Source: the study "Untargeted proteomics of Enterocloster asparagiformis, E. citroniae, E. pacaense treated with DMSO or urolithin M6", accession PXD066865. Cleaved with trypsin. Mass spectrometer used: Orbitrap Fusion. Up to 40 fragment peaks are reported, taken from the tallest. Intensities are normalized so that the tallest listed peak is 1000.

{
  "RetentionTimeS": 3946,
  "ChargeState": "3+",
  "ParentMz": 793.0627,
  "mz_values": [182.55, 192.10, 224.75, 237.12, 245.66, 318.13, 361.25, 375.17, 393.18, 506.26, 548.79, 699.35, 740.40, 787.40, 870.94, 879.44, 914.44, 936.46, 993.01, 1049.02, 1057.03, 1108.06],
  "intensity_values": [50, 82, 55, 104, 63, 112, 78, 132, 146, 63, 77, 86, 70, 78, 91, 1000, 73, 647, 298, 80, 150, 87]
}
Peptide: YTQLNPNSGSREQANNEITIK (very likely, 90%)
Modified residues: none; Elemental formula: C99H161N31O37; Theoretical neutral mass: 2376.1670 Da; Explained intensity: 79%; Bond coverage: 5 of 20; Protein match: Stage 0 sporulation protein A homolog (CLOSTASPAR_06394, C0DAT9); Position in protein: 121-141; Protein's organism: [Clostridium] asparagiforme; Observed mass: 2376.166 Da; Order not shown by the fragments: Y1-T2, P6-I18, T19-K21
Peak assignments: 237.12: a2 | 361.25: y3 | 375.17: b3-H2O | 393.18: b3 | 506.26: b4 | 699.35: b6-H2O | 787.40: parent-NH3 3+ | 870.94: y16-NH3 2+ | 879.44: y16 2+ | 936.46: y17 2+ | 993.01: y18 2+ | 1057.03: y19 2+